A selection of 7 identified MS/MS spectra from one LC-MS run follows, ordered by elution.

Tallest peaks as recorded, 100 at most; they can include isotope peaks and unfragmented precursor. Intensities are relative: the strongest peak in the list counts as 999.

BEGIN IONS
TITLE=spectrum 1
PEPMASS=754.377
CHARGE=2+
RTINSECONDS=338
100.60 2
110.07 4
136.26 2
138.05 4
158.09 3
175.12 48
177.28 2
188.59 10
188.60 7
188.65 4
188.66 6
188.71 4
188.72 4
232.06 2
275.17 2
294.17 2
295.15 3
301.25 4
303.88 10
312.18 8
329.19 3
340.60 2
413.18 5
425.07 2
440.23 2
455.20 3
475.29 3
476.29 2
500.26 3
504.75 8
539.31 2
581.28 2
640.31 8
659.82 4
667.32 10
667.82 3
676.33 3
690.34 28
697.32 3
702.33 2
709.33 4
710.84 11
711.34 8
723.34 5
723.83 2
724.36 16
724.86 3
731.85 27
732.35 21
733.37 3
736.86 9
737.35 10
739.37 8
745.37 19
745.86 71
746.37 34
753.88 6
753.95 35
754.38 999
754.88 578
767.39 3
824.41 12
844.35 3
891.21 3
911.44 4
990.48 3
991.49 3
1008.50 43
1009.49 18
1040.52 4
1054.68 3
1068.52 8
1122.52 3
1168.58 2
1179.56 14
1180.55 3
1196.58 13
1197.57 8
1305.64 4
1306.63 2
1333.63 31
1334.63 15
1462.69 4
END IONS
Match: GSR(me2)GNPSGGGNVQHR
Confidence in the match: high
Fragment assignments: imm H 110.07, y1-NH3 158.09, y1 175.12, y2-NH3 295.15, y2 312.18, b3 329.19, y3 440.23, b5 500.26, y10^2+ 504.75, y4 539.31, y12-H2O^2+ 581.28, b14^2+ 667.32, b14^2+ isotope 667.82, p-H2O^2+ 745.37, p-NH3^2+ 745.86, p-NH3^2+ isotope 746.37, p^2+ 754.38, p^2+ isotope 754.88, y7 767.39, y8 824.41, y9 911.44, y10-H2O 990.48, y10-H2O isotope 991.49, y10 1008.50, y10 isotope 1009.49, a12 1040.52, b12 1068.52, a13 1168.58, y12 1179.56, y12 isotope 1180.55, b13 1196.58, b13 isotope 1197.57, a14 1305.64, a14 isotope 1306.63, b14 1333.63, b14 isotope 1334.63

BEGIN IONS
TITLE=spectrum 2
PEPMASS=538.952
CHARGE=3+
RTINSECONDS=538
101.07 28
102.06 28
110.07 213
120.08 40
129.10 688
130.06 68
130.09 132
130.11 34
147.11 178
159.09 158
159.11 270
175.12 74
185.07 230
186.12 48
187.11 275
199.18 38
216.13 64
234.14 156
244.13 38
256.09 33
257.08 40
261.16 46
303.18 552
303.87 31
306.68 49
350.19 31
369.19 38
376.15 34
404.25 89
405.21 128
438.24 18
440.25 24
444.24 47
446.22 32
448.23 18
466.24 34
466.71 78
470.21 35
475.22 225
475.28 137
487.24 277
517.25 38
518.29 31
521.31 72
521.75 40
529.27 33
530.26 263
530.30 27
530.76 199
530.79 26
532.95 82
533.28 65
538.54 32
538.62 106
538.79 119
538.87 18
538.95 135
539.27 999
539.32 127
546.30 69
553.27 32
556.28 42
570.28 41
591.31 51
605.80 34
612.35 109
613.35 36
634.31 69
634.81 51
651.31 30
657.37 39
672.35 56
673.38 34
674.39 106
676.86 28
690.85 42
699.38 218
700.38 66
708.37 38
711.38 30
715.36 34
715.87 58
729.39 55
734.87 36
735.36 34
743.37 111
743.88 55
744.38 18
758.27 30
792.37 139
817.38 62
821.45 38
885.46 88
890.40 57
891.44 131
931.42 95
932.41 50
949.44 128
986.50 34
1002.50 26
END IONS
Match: KGKGEQTWSHAGISK as its M+1 isotope
Confidence in the match: very high
Fragment assignments: imm Q 101.07, imm E 102.06, imm H 110.07, y1-H2O 129.10, y1-NH3 130.09, y1-H2O isotope 130.11, y1 147.11, imm W 159.09, b2 186.12, y2-H2O 216.13, y2 234.14, y6^2+ 306.68, y7^2+ 350.19, y4 404.25, y5 475.28, p-NH3^3+ 532.95, p-NH3^3+ isotope 533.28, p^3+ 538.62, p^3+ isotope 538.95, b10^2+ 570.28, b11^2+ 605.80, y6 612.35, y6 isotope 613.35, b12^2+ 634.31, b12^2+ isotope 634.81, b13^2+ 690.85, y7 699.38, y7 isotope 700.38, b7-H2O 711.38, b7 729.39, y14-NH3^2+ 734.87, y14^2+ 743.37, y14^2+ isotope 743.88, y14^2+ 2nd isotope 744.38, y8 885.46, y9 986.50, b9 1002.50

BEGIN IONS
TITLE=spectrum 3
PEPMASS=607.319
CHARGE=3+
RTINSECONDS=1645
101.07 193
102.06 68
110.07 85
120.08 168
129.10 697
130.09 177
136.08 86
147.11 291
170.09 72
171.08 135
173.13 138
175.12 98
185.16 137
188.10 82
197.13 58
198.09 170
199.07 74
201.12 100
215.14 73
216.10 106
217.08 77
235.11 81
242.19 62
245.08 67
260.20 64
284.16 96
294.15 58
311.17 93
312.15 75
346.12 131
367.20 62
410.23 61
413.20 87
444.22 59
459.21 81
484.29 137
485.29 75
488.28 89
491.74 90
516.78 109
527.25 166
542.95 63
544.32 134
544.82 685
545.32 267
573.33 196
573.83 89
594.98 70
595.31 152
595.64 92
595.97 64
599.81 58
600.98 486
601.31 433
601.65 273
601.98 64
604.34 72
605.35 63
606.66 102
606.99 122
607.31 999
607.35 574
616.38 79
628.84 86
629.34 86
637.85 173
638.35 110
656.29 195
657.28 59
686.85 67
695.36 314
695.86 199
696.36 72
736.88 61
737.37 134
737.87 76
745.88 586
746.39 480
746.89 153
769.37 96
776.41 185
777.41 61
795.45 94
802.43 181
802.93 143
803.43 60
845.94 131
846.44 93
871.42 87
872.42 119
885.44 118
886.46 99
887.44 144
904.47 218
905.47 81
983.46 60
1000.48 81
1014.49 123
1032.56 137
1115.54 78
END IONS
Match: QSITDELKQC(cam)KNNLK as its M+1 isotope
Confidence in the match: very high
Fragment assignments: a1 101.07, imm E 102.06, y1-H2O 129.10, y1-NH3 130.09, y1 147.11, int(SI-CO) 173.13, a2 188.10, int(IT-H2O) 197.13, b2-H2O 198.09, b2-NH3 199.07, int(SI) 201.12, int(IT) 215.14, b2 216.10, int(TD) 217.08, y2-H2O 242.19, int(DE) 245.08, y2 260.20, b3-H2O 311.17, b3-NH3 312.15, int(TDE) 346.12, b4-NH3 413.20, y7-NH3^2+ 444.22, int(ITDE) 459.21, y4 488.28, y8^2+ 516.78, b5-H2O 527.25, y9^2+ 573.33, y9^2+ isotope 573.83, p-H2O^3+ 600.98, p-H2O^3+ isotope 601.31, p-H2O^3+ 2nd isotope 601.65, p-H2O^3+ 3rd isotope 601.98, y5 616.38, y10-H2O^2+ 628.84, y10-H2O^2+ isotope 629.34, y10^2+ 637.85, y10^2+ isotope 638.35, b6-H2O 656.29, y11-NH3^2+ 686.85, y11^2+ 695.36, y11^2+ isotope 695.86, y11^2+ 2nd isotope 696.36, y12-H2O^2+ 736.88, y12-NH3^2+ 737.37, y12-NH3^2+ isotope 737.87, y12^2+ 745.88, y12^2+ isotope 746.39, y12^2+ 2nd isotope 746.89, b7-H2O 769.37, y6 776.41, y6 isotope 777.41, y13^2+ 802.43, y13^2+ isotope 802.93, y13^2+ 2nd isotope 803.43, y14^2+ 845.94, y14^2+ isotope 846.44, y7-NH3 887.44, y7 904.47, y7 isotope 905.47, y8 1032.56

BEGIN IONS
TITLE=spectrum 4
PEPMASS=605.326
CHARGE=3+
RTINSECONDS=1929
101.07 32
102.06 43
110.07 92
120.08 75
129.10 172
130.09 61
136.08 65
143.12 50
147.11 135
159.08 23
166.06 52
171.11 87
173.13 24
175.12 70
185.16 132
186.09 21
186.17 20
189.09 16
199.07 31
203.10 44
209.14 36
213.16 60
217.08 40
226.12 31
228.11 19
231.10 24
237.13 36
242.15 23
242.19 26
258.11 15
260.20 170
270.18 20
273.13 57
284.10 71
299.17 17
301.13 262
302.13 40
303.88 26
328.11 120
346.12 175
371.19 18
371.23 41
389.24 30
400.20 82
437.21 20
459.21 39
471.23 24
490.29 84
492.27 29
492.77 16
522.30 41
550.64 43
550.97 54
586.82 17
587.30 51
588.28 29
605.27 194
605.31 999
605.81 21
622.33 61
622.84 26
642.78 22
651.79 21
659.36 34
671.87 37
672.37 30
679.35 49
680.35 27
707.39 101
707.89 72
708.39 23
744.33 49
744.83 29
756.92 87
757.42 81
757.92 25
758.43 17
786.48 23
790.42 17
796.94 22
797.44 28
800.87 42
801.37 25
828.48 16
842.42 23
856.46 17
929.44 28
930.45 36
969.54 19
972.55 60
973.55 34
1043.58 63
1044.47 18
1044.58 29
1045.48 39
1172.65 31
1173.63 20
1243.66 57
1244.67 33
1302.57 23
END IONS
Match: YHVAVAEAGELREQLK as its M+1 isotope
Confidence in the match: very high
Fragment assignments: imm Q 101.07, imm E 102.06, imm H 110.07, y1-H2O 129.10, y1-NH3 130.09, imm Y 136.08, y1 147.11, int(AVA) 242.15, y2-H2O 242.19, int(EAG) 258.11, y2 260.20, int(VAV) 270.18, a2 273.13, b2 301.13, b2 isotope 302.13, int(EQL) 371.19, y3-NH3 371.23, b3 400.20, b4 471.23, y15^3+ 550.64, y15^3+ isotope 550.97, y10^2+ 586.82, y11^2+ 622.33, y11^2+ isotope 622.84, y12^2+ 671.87, y12^2+ isotope 672.37, y13^2+ 707.39, y13^2+ isotope 707.89, y13^2+ 2nd isotope 708.39, y14^2+ 756.92, y14^2+ isotope 757.42, y14^2+ 2nd isotope 757.92, y14^2+ 3rd isotope 758.43, y6 786.48, y8 972.55, y8 isotope 973.55, y9 1043.58, y9 isotope 1044.58, y11 1243.66, y11 isotope 1244.67

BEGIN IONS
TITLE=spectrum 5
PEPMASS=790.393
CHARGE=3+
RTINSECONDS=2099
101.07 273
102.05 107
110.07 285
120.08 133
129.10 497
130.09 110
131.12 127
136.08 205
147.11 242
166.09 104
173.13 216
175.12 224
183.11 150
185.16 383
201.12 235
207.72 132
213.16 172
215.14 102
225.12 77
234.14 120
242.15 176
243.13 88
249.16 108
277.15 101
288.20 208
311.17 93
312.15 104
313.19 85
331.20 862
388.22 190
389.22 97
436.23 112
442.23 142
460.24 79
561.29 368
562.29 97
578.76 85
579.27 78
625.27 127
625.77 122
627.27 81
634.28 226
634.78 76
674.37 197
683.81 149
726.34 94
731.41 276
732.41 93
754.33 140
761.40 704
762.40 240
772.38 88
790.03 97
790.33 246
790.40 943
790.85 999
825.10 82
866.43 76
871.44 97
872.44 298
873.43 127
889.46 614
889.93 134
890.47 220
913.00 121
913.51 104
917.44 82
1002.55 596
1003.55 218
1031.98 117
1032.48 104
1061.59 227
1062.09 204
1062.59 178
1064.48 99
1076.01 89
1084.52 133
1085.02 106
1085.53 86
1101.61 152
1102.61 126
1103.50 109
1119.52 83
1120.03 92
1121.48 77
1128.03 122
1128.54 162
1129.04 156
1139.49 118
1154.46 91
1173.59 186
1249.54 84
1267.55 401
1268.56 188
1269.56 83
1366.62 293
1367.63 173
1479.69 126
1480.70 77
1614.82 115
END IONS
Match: LSEETGHPNSSQVLQSITEPSK as its M+1 isotope
Confidence in the match: very high
Fragment assignments: imm Q 101.07, imm E 102.05, imm H 110.07, y1-H2O 129.10, y1-NH3 130.09, y1 147.11, a2 173.13, b2-H2O 183.11, int(VL-CO) 185.16, b2 201.12, int(VL) 213.16, int(IT) 215.14, y2 234.14, int(LQ) 242.15, b3-H2O 312.15, y3-H2O 313.19, y3 331.20, y8-H2O^2+ 436.23, y4-H2O 442.23, y4 460.24, y5 561.29, y5 isotope 562.29, b12-H2O^2+ 625.27, b12-H2O^2+ isotope 625.77, b12^2+ 634.28, b12^2+ isotope 634.78, y6 674.37, b13^2+ 683.81, a7 726.34, b7 754.33, y7 761.40, y7 isotope 762.40, y8-H2O 871.44, y8-NH3 872.44, y8-NH3 isotope 873.43, y8 889.46, y8 isotope 890.47, y9 1002.55, y9 isotope 1003.55, y20-NH3^2+ 1076.01, y20^2+ 1084.52, y20^2+ isotope 1085.02, y20^2+ 2nd isotope 1085.53, y10 1101.61, y10 isotope 1102.61, y21-NH3^2+ 1119.52, y21-NH3^2+ isotope 1120.03, b11-H2O 1121.48, y21^2+ 1128.03, y21^2+ isotope 1128.54, y21^2+ 2nd isotope 1129.04, b11 1139.49, b12-H2O 1249.54, b12 1267.55, b12 isotope 1268.56, b12 2nd isotope 1269.56, b13 1366.62, b13 isotope 1367.63, b14 1479.69, b14 isotope 1480.70, y15 1614.82

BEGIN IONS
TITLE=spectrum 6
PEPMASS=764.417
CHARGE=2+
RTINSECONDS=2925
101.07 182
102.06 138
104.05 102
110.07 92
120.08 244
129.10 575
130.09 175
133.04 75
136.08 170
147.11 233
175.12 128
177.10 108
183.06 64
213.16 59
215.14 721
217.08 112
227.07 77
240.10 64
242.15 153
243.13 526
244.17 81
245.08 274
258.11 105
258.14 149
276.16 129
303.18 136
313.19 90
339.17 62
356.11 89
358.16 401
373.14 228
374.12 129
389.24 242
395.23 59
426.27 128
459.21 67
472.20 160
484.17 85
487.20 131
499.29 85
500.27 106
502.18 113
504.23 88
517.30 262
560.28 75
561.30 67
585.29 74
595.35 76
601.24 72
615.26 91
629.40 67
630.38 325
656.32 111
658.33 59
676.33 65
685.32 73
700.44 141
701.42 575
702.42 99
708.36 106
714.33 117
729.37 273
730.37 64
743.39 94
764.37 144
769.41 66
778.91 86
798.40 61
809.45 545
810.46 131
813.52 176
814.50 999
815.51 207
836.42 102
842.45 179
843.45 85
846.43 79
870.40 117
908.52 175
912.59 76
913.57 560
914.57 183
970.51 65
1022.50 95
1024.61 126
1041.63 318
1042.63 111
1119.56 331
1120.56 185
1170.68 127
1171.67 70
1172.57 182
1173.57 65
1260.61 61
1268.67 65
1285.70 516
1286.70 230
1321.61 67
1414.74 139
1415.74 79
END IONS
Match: IEDEQVLALQLQ(deam)K
Confidence in the match: very high
Fragment assignments: imm Q 101.07, imm E 102.06, y1-H2O 129.10, y1-NH3 130.09, y1 147.11, int(VL) 213.16, a2 215.14, int(ED-CO) 217.08, int(ED-H2O) 227.07, int(EQ-H2O) 240.10, int(LQ) 242.15, b2 243.13, int(ED) 245.08, int(EQ) 258.11, y2-H2O 258.14, y2 276.16, int(ALQ) 313.19, int(EDE-H2O) 356.11, b3 358.16, int(DEQ) 373.14, int(EDE) 374.12, y3 389.24, int(LALQ) 426.27, a4 459.21, int(DEQV) 472.20, b4 487.20, y4-H2O 499.29, y4-NH3 500.27, int(EDEQ) 502.18, y4 517.30, b5 615.26, y5 630.38, y6 701.42, y6 isotope 702.42, b6 714.33, y7 814.50, y7 isotope 815.51, y8 913.57, y8 isotope 914.57, y9-NH3 1024.61, y9 1041.63, y9 isotope 1042.63, y10 1170.68, y10 isotope 1171.67, y11-NH3 1268.67, y11 1285.70, y11 isotope 1286.70, y12 1414.74, y12 isotope 1415.74

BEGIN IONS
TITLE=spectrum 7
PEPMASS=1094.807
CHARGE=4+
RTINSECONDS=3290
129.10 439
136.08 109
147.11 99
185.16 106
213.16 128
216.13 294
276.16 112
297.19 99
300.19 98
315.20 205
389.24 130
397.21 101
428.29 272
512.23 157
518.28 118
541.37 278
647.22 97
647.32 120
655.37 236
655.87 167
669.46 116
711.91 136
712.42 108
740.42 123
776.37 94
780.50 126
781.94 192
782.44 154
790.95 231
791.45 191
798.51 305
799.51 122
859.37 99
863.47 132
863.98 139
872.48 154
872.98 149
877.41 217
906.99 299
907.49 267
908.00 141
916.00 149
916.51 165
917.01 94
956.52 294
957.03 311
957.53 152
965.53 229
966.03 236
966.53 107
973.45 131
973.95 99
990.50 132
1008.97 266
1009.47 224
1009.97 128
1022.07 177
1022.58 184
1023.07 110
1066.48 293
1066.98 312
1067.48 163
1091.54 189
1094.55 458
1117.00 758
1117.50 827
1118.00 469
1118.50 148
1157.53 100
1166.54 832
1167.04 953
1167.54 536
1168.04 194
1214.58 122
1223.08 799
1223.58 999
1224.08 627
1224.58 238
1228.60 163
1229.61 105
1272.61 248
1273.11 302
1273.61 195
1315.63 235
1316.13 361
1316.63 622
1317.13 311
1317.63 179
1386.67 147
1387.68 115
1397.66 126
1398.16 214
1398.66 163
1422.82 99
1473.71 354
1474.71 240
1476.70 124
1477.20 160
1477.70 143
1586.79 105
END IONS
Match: SKVILKEPGLEDLGTYSVIVTDADEDISASHTLTEEELEK as its M+2 isotope
Confidence in the match: very high
Fragment assignments: y1-H2O 129.10, imm Y 136.08, y1 147.11, int(VI-CO) 185.16, int(VI) 213.16, b2 216.13, y2 276.16, b3-H2O 297.19, int(SVI) 300.19, b3 315.20, y3 389.24, int(EPGL) 397.21, b4 428.29, int(PGLED) 512.23, y4 518.28, b5 541.37, y5 647.32, b12^2+ 655.37, b12^2+ isotope 655.87, b6 669.46, b13^2+ 711.91, b13^2+ isotope 712.42, b14^2+ 740.42, y6 776.37, b7-H2O 780.50, b15-H2O^2+ 781.94, b15-H2O^2+ isotope 782.44, b15^2+ 790.95, b15^2+ isotope 791.45, b7 798.51, b7 isotope 799.51, b16-H2O^2+ 863.47, b16-H2O^2+ isotope 863.98, b16^2+ 872.48, b16^2+ isotope 872.98, y7 877.41, b17-H2O^2+ 906.99, b17-H2O^2+ isotope 907.49, b17-H2O^2+ 2nd isotope 908.00, b17^2+ 916.00, b18-H2O^2+ 956.52, b18-H2O^2+ isotope 957.03, b18-H2O^2+ 2nd isotope 957.53, b18^2+ 965.53, b18^2+ isotope 966.03, b18^2+ 2nd isotope 966.53, y17^2+ 973.45, y17^2+ isotope 973.95, y8 990.50, y18^2+ 1008.97, y18^2+ isotope 1009.47, y18^2+ 2nd isotope 1009.97, b19^2+ 1022.07, b19^2+ isotope 1022.58, b19^2+ 2nd isotope 1023.07, y19^2+ 1066.48, y19^2+ isotope 1066.98, y19^2+ 2nd isotope 1067.48, y9 1091.54, y20^2+ 1117.00, y20^2+ isotope 1117.50, y20^2+ 2nd isotope 1118.00, y20^2+ 3rd isotope 1118.50, y21-H2O^2+ 1157.53, y21^2+ 1166.54, y21^2+ isotope 1167.04, y21^2+ 2nd isotope 1167.54, y21^2+ 3rd isotope 1168.04, y22^2+ 1223.08, y22^2+ isotope 1223.58, y22^2+ 2nd isotope 1224.08, y22^2+ 3rd isotope 1224.58, y10 1228.60, y10 isotope 1229.61, y23^2+ 1272.61, y23^2+ isotope 1273.11, y23^2+ 2nd isotope 1273.61, y11 1315.63, y11 isotope 1316.63, y11 2nd isotope 1317.63, y12 1386.67, y12 isotope 1387.68, y25^2+ 1397.66, y25^2+ isotope 1398.16, y25^2+ 2nd isotope 1398.66, b13 1422.82, y13 1473.71, y13 isotope 1474.71, y27^2+ 1476.70, y27^2+ isotope 1477.20, y27^2+ 2nd isotope 1477.70, y14 1586.79

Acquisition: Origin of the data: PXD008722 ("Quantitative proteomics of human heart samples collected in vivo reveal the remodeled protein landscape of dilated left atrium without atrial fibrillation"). Sampled organism(s): Homo sapiens. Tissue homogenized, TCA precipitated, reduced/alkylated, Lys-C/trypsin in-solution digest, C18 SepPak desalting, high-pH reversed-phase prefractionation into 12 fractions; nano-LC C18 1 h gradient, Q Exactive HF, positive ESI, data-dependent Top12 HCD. Conditions of this sample: material: right atrium biopsy; clinical group: mitral valve regurgitation; fraction: 9. The protease here was trypsin. Note that fragmentation was by HCD.